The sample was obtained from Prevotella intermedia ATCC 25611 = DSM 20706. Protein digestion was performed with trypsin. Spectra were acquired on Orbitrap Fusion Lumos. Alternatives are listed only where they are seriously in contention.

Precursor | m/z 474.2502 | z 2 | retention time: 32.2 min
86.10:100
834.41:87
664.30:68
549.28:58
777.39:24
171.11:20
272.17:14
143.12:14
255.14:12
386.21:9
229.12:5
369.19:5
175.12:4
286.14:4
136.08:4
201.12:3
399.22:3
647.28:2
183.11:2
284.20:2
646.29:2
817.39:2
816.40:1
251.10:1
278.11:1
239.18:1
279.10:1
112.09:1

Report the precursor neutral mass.
The m/z less the proton mass (1.00728), all multiplied by 2, is 946.486 Da.

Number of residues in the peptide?
8 residues in total.

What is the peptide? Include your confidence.
1. LGLDYNPR, probability 0.99

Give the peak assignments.
86.10 Imm-L/I | 112.09 Imm-R-NH3 | 136.08 Imm-Y | 143.12 a(2) | 171.11 b(2) | 175.12 y(1) | 201.12 int. LD-CO | 229.12 int. LD | 251.10 int. DY-CO | 255.14 y(2)-NH3 | 272.17 y(2) | 278.11 int. YN | 279.10 int. DY | 284.20 b(3) | 286.14 int. GLD | 369.19 y(3)-NH3 | 386.21 y(3) | 399.22 b(4) | 549.28 y(4) | 646.29 y(5)-H2O | 647.28 y(5)-NH3 | 664.30 y(5) | 777.39 y(6) | 816.40 y(7)-H2O | 817.39 y(7)-NH3 | 834.41 y(7)

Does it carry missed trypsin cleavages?
No missed cleavages.